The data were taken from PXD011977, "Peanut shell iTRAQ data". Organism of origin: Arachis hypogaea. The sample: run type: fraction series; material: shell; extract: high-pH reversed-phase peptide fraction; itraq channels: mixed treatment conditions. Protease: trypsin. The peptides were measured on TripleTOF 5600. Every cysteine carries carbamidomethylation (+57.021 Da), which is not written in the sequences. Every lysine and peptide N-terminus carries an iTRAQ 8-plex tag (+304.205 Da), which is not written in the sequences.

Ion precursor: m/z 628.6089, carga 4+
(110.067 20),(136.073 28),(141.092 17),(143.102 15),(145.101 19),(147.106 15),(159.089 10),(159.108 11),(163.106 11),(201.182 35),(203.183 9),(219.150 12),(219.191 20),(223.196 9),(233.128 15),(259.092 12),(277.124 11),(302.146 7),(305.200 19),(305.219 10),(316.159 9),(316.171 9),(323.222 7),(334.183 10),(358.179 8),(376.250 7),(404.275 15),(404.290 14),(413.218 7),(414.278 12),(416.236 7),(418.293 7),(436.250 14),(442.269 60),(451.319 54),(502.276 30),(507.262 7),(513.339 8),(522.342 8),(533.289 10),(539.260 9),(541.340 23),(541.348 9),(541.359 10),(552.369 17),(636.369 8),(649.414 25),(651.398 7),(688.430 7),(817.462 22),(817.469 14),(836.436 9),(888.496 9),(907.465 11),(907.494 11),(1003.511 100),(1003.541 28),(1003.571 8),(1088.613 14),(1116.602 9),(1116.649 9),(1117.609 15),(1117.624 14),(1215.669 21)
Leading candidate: HVFEADIVFVSVNTPTK [0.99]
Elemental formula: C102[13C]14H183N27[15N]2O32
Monoisotopic mass: 2510.3994 Da
Share of listed intensity explained: 37%
Bond coverage: 10 of 16
Neutral mass: 2510.406 Da
Explained peaks: a1 (414.278); b1 (442.269); y1 (451.319); a2 (513.339); b2 (541.340); y2 (552.369); y3 (649.414); b4 (817.462); b5 (888.496); b6 (1003.511); a7 (1088.613); b7 (1116.602); b8 (1215.669)